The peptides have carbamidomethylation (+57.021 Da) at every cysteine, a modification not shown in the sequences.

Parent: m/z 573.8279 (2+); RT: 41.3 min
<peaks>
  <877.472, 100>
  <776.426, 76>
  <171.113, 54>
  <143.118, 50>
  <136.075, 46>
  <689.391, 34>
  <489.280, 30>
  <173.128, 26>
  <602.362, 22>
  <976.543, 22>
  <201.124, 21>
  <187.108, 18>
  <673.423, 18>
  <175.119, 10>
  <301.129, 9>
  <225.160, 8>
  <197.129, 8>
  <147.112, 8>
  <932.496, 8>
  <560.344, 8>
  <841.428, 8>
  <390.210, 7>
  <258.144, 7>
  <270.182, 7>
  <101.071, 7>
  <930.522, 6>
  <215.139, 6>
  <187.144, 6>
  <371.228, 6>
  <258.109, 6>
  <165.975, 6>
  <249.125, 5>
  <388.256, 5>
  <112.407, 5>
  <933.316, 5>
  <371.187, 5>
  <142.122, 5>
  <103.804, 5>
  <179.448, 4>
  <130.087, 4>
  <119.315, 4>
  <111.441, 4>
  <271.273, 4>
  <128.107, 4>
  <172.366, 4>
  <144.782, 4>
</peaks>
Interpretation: GLVTSSIVQSR, 99%
Modified residues: none
Intensity explained: 66%
Backbone bonds with an ion: 8 of 10
Neutral mass: 1145.641 Da
Stretches of unproven order: G1-L2, Q9-S10
Interpreted peaks:
101.071  imm(Q)
143.118  a2
171.113  b2
173.128  int. VT-CO
175.119  y1
201.124  int. VT
270.182  b3
371.228  b4
390.210  y3
489.280  y4
602.362  y5
689.391  y6
776.426  y7
877.472  y8
976.543  y9

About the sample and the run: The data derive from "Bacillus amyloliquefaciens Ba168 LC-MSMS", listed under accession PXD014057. Source organism: Bacillus amyloliquefaciens. Culture supernatant proteins precipitated with ammonium sulfate, FASP digestion with trypsin, C18 desalting; nanoLC-MS/MS on C18 (60 min gradient) with Q Exactive, positive mode, data-dependent top10 HCD. The sample: strain: Ba168 (CGMCC 6462); material: culture supernatant proteins; medium: inorganic nitrogen medium (glucose, ammonium sulfate); time: 72 h; extract: ammonium sulfate precipitate, tryptic digest. The protease used was trypsin. Instrument for these spectra: Q Exactive.